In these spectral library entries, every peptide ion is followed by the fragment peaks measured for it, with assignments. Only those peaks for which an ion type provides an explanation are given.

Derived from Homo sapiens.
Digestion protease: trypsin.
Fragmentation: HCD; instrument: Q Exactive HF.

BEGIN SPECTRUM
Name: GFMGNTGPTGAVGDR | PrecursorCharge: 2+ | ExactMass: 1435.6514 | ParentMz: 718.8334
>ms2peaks
[104.053, 58] [immonium M] / [112.087, 13] [immonium R-NH3] / [120.081, 48] [immonium F] / [127.087, 27] [int GP-CO] / [155.081, 23] [int GP] /
[158.093, 15] [y1-NH3] / [175.119, 94] [y1] / [177.102, 55] [a2] / [205.098, 34] [b2] / [273.120, 17] [y2-NH3] /
[303.113, 14] [int MGN] / [347.167, 30] [y3] / [446.236, 20] [y4] / [574.297, 28] [y6] / [772.395, 79] [y8] /
[829.417, 100] [y9] / [913.438, 24] [y10-NH3] / [930.462, 47] [y10] / [1044.508, 15] [y11] / [1084.506, 16] [y12-NH3] /
[1101.529, 46] [y12] / [1232.570, 15] [y13]
END SPECTRUM
Confidence in the match: 0.99

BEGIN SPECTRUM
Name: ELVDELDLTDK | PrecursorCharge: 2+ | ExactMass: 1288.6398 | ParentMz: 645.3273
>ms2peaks
[102.056, 8] [a1] / [129.102, 7] [y1-H2O] / [147.113, 8] [y1] / [215.139, 100] [a2] / [243.134, 13] [b2] /
[363.187, 8] [y3] / [473.188, 7] [int DELD] / [476.272, 10] [y4] / [591.302, 9] [y5] / [948.451, 29] [y8] /
[1047.518, 13] [y9]
END SPECTRUM
Confidence in the match: 0.99

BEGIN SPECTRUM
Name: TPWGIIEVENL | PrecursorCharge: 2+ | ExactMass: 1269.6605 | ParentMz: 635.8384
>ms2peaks
[102.056, 71] [immonium E] / [132.102, 43] [y1] / [159.092, 26] [immonium W] / [229.119, 100] [y2-NH3] / [246.145, 15] [y2] /
[341.161, 23] [int PWG] / [442.208, 53] [b4] / [454.245, 61] [int PWGI] / [527.299, 16] [a5] / [555.293, 66] [b5] /
[650.364, 12] [b6-H2O] / [668.376, 43] [b6] / [696.375, 13] [int PWGIIE] / [779.407, 23] [b7-H2O] / [797.421, 60] [b7]
END SPECTRUM
Confidence in the match: 0.99